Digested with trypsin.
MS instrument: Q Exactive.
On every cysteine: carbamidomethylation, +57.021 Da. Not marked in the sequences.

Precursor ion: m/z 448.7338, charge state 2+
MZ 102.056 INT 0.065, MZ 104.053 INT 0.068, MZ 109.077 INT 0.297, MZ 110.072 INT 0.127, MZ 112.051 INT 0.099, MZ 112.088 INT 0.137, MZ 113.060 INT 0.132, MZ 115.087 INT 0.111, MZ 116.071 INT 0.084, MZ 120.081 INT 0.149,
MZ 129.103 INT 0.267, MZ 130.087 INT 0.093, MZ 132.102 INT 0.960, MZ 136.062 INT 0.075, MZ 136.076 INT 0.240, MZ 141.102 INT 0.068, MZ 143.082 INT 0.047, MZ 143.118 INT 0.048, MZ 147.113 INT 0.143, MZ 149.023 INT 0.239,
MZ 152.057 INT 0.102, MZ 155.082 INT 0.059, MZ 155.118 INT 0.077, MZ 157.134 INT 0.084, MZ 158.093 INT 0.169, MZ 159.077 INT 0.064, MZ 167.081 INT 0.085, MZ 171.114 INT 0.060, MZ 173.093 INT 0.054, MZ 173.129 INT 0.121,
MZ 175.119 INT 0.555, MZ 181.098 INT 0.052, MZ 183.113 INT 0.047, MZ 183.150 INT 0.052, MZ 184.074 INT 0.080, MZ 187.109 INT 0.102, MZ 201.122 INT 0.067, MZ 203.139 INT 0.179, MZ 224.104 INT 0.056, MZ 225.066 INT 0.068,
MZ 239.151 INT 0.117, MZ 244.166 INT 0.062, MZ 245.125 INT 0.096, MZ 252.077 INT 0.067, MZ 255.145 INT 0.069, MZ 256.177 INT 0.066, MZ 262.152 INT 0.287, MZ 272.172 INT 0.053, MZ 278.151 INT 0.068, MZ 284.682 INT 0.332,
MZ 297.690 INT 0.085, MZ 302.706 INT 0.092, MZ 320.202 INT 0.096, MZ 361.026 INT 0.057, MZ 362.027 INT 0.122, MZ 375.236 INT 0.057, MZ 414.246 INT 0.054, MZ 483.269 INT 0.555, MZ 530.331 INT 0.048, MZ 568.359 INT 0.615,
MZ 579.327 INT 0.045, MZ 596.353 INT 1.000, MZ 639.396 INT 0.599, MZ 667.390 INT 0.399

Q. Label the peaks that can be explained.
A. 132.102 (y1 +L), 203.139 (y2 +A), 256.177 (b2 +VR), 414.246 (b4 +TG), 239.151 (b2-NH3), 483.269 (b5-H3PO4), 596.353 (b6-H3PO4), 667.390 (b7-H3PO4), 112.088 (Imm-R-NH3)

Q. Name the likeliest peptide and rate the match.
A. VRTGS[Phospho]LAL
Match confidence: confident

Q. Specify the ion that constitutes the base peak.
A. Peak m/z 596.353 -> b6-H3PO4: the first 6 residues (VRTGSL), charge 1+ after loss of phosphoric acid.

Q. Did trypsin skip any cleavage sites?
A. The count is 1, after R2.

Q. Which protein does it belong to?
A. protein-tyrosine-phosphatase (NCU05364, Q1K8L1), residues 1097 to 1104.

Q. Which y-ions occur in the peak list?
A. y1 and y2.